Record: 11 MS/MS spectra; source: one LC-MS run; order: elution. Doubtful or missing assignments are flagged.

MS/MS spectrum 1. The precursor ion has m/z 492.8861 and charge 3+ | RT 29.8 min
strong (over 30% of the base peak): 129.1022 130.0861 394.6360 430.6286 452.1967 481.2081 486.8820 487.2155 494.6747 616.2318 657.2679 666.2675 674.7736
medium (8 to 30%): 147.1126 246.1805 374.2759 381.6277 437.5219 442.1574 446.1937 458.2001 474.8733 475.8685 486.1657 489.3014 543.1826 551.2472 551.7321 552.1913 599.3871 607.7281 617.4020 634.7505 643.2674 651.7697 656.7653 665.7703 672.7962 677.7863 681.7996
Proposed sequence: NDQYWDKDKVK and a calcium ion in place of two protons (+37.947 Da), position not fixed by the fragments, high, 90%
Protein's organism: Bacillus atrophaeus
Ion assignments:
y1-18 129.10
y1-17 130.09
y1 147.11
y2 246.18
y3 374.28
b7-17^2 486.17
precursor-18^3 486.88
precursor-17^3 487.22
y4 489.30
b7^2 494.67
b8-18^2 543.18
b8^2 552.19
y5-18 599.39
b9-17^2 607.73
b9^2 616.23
y5 617.40
b10-18^2 656.77
b10-18^2 M+1 657.27
b10^2 665.77
b10^2 M+1 666.27
y10-18^2 672.80
y10^2 681.80

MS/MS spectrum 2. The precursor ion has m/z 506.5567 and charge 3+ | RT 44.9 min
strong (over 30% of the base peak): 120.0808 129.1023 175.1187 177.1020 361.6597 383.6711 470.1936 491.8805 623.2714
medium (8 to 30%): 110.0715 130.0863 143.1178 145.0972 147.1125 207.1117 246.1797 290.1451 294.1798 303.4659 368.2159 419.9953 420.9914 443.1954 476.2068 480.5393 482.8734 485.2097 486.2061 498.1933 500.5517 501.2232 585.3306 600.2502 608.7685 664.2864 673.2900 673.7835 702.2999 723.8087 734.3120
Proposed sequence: ATEGLQKEFGEDR with a calcium ion in place of two protons (+37.947 Da); the site is not settled, high, 90%
Protein's organism: Bacillus atrophaeus
Ion assignments:
Imm-F 120.08
a2 145.10
y1 175.12
y2 290.15
b7^2 383.67
y4 476.21
y12^3 482.87
precursor-18^3 500.55
y5 623.27
y11-18^2 664.29
y11^2 673.29
y12^2 723.81
y6-18 734.31

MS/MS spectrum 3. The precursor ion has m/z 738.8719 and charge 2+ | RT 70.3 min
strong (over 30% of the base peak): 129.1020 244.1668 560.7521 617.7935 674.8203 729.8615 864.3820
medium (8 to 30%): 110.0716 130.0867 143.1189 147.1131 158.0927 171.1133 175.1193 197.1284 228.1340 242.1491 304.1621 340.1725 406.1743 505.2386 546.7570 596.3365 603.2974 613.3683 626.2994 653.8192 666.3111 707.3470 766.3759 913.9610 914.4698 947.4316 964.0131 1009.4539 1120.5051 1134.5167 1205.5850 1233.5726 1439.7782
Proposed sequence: VAAVQIEDQQLPK and a calcium ion in place of two protons (+37.947 Da), position not fixed by the fragments, high, 90%
Protein's organism: Bacillus atrophaeus
Ion assignments:
y1-18 129.10
y1-17 130.09
a2 143.12
y1 147.11
b2 171.11
b3 242.15
y2 244.17
y5-17 596.34
y5 613.37
y11^2 653.82
precursor-18^2 729.86
b8 864.38
b10 1120.51
a11 1205.59
b11 1233.57

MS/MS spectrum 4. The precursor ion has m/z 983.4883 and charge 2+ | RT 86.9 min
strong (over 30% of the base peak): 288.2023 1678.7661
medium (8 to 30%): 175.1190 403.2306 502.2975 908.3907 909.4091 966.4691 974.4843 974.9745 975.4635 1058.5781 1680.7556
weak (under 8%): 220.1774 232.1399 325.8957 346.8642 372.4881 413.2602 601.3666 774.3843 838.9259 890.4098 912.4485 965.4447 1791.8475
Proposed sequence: AAEELEKDGISAEVVDLR + a sodium ion in place of a proton (+21.982 Da) (site open), low, 40%
Ion assignments:
y1 175.12
y2 288.20
y3 403.23
y4 502.30
y5 601.37
b8 908.39
y16^2 912.45
precursor-18^2 974.48
precursor-17^2 974.97
y10 1058.58
b16 1678.77
b17 1791.85

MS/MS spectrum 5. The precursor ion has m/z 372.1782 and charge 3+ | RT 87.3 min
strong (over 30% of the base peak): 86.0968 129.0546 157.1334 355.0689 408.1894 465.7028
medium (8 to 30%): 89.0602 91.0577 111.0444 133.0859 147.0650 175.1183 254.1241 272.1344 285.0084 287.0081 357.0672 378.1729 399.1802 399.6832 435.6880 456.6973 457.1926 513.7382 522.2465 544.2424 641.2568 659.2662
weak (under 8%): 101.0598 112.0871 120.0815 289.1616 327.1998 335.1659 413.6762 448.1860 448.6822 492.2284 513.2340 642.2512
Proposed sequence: AIDFLVENR with a calcium ion in place of two protons (+37.947 Da); the site is not settled, high, 90%
Protein's organism: Bacillus atrophaeus
Ion assignments:
Imm-L/I 86.10
Imm-R-17 112.09
Imm-F 120.08
a2 157.13
y1 175.12
y2-17 272.13
y2 289.16
y6-18^2 399.18
y6^2 408.19
y7-18^2 456.70
y7-17^2 457.19
y7^2 465.70
y8-18^2 513.23
y8-18^2 M+1 513.74
y8^2 522.25

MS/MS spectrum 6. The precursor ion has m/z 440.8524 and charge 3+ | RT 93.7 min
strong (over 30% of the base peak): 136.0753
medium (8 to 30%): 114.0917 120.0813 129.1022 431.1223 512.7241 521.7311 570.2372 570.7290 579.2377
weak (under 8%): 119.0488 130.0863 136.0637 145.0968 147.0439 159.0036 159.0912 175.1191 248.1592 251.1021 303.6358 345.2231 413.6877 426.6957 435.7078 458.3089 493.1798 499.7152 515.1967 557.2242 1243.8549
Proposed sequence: YDGDAWDIVTK + a calcium ion in place of two protons (+37.947 Da) (site open), low, 40%
Ion assignments:
y1-18 129.10
y1-17 130.09
Imm-Y 136.08
Imm-W 159.09
y2 248.16
a2 251.10
y7-18^2 426.70
y7^2 435.71
y9-18^2 512.72
y9^2 521.73
y10-18^2 570.24
y10-17^2 570.73
y10^2 579.24

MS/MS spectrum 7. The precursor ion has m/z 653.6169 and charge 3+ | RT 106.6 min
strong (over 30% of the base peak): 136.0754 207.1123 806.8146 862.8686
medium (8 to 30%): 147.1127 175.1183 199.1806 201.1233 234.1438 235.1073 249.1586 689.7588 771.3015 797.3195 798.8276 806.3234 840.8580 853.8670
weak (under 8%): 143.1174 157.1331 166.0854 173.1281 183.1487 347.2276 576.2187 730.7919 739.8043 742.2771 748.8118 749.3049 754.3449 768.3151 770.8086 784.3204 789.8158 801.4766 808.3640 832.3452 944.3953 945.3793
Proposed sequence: AYLDELYGTSVSC[Carbamidomethyl]DLSK + a calcium ion in place of two protons (+37.947 Da) (site open), low, 40%
Ion assignments:
Imm-Y 136.08
y1 147.11
LS-28 internal 173.13
LS internal 201.12
a2 207.11
y2 234.14
b2 235.11
y3 347.23
y13-18^2 739.80
y13^2 748.81
y14-18^2 797.32
y14^2 806.32
y15-18^2 853.87
y15^2 862.87
y16^2 944.40

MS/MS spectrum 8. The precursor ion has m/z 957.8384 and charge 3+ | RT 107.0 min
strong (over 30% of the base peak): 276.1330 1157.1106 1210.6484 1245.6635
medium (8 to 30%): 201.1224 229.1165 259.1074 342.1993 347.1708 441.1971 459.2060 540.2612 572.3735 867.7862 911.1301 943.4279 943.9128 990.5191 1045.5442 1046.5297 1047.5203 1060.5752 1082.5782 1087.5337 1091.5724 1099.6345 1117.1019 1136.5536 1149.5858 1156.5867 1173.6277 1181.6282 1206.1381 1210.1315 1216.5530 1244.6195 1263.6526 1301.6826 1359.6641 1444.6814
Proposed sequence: ETLDVMWQVITDHKKPFVNYLHR picked at isotope +2, low, 60%
Ion assignments:
b4-18 441.20
b4 459.21
b5-18 540.26
y8 1045.54
y17-17^2 1082.58
y19^2 1206.14
y20^2 1263.65

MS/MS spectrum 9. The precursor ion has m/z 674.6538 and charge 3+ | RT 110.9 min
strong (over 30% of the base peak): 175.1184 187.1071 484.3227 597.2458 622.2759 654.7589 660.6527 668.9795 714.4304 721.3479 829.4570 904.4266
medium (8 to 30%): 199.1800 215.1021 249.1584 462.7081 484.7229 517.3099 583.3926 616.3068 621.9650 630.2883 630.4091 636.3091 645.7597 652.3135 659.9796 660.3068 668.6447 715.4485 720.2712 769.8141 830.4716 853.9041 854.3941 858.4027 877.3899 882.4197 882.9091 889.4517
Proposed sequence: DVTGFVLGGHGDDMVPLVR, carrying a calcium ion in place of two protons (+37.947 Da) at an undetermined site, low, 40%
Ion assignments:
y1 175.12
a2 187.11
b2 215.10
y4 484.32
y5 583.39
b12^2 597.25
y18^3 636.31
b13-18^2 645.76
b13^2 654.76
precursor-18^3 668.64
precursor-17^3 668.98
y6 714.43
b15^2 769.81
y7 829.46
y16^2 853.90
y17^2 904.43

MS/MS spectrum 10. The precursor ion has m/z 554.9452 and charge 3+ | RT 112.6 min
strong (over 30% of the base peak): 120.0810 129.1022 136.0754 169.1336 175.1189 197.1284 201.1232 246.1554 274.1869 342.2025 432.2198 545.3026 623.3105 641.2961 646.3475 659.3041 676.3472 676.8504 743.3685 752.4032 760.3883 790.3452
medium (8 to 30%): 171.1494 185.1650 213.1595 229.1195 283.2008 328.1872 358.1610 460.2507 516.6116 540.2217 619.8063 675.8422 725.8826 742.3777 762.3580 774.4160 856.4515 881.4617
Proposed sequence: M[Oxidation]E[Dehydrated]ILSSMLNTLGEAR, very low, 35%; M[Oxidation]EILS[Dehydrated]SMLNTLGEAR, very low, 25%; M[Oxidation]EILSS[Dehydrated]MLNTLGEAR, very low, 25%
Protein's organism: Bacillus atrophaeus
Ion assignments (top candidate):
y1 175.12
y2 246.16
y4 432.22
y5 545.30
b6-18 641.30
y6 646.35
b6 659.30
y7-18 742.38
y7-17 743.37
y7 760.39
b7 790.35
y8-17 856.45

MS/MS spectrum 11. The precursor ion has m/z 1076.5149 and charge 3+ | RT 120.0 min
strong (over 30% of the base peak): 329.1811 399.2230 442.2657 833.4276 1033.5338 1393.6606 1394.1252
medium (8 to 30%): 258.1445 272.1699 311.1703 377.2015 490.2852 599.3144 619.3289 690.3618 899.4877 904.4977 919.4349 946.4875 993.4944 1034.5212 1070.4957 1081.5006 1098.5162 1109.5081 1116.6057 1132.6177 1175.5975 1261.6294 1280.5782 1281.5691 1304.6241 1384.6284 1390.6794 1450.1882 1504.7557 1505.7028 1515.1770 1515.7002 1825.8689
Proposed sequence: AKELPELDDEFAKDVDEEVETLAELTEK + a sodium ion in place of a proton (+21.982 Da) (site open), low, 40%
Ion assignments:
y2-18 258.14
b3-18 311.17
b3 329.18
y3 377.20
b4 442.27
y4 490.29
y5 619.33
y6 690.36
y8 904.50
b16^2 919.43
b9-18 993.49
y9 1033.53
precursor-18^3 1070.50
y10 1132.62
y11 1261.63
y22^2 1280.58
y24-18^2 1384.63
y12 1390.68
y24^2 1393.66
y25^2 1450.19
y13 1505.70

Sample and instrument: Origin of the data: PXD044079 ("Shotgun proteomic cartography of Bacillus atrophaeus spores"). Sample from Bacillus atrophaeus ATCC 9372. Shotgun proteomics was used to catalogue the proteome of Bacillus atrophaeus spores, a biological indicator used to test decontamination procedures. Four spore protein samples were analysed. Experimental condition: strain: ATCC 9372; material: spores; extract: SDS-PAGE single band, trypsin digest. Enzyme used for proteolysis: trypsin. The mass spectrometer was Q Exactive HF.